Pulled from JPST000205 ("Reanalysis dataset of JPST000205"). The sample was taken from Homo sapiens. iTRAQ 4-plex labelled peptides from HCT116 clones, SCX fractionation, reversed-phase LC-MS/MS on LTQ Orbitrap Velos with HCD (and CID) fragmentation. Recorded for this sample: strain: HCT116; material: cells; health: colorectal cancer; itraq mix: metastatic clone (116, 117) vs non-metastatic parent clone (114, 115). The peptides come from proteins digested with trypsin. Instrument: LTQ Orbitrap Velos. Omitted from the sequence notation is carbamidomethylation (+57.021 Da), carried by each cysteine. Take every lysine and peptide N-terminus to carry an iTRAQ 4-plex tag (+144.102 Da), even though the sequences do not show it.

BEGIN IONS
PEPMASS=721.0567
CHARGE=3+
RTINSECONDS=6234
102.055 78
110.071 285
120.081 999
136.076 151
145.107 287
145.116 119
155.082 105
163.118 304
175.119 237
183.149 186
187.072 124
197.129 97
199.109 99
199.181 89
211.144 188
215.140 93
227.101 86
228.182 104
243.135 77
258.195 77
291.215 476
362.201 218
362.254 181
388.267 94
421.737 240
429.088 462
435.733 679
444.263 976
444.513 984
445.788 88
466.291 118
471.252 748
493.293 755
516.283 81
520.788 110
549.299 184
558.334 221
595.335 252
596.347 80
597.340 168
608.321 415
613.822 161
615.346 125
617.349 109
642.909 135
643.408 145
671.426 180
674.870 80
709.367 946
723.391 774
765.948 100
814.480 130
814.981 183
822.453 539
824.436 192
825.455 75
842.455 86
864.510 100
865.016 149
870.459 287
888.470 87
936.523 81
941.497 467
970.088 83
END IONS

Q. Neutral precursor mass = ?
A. By the relation M = (m/z − 1.00728) × 3, M is 2160.148 Da.

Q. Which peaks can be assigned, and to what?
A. 120.081 [imm F] | 709.367 [y5] | 723.391 [b5] | 493.293 [y3] | 471.252 [b7(2+)] | 435.733 [b6(2+)] | 822.453 [y6] | 291.215 [y1] | 941.497 [b7] | 608.321 [y4] | 145.107 [cleaved tag] | 870.459 [b6] | 110.071 [imm H] | 595.335 [b4] | 362.201 [b5(2+)] | 549.299 [b9(2+)] | 362.254 [y2] | 613.822 [b10(2+)] | 187.072 [int(GE)] | 466.291 [b3] | 520.788 [b8(2+)] | 197.129 [int(IT-H2O)] | 215.140 [int(IT)] | 842.455 [a6] | 596.347 [b4 13C] | 102.055 [imm E] | 243.135 [int(EI)]

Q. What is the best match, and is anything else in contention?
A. HLAEQFAVGEIITDMAK [firm]

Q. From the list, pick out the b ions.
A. b3, b4, b5, b6, b7, b8, b9 and b10.

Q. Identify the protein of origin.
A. Serine/threonine-protein kinase VRK1 (VRK1, Q99986), residues 18 to 34.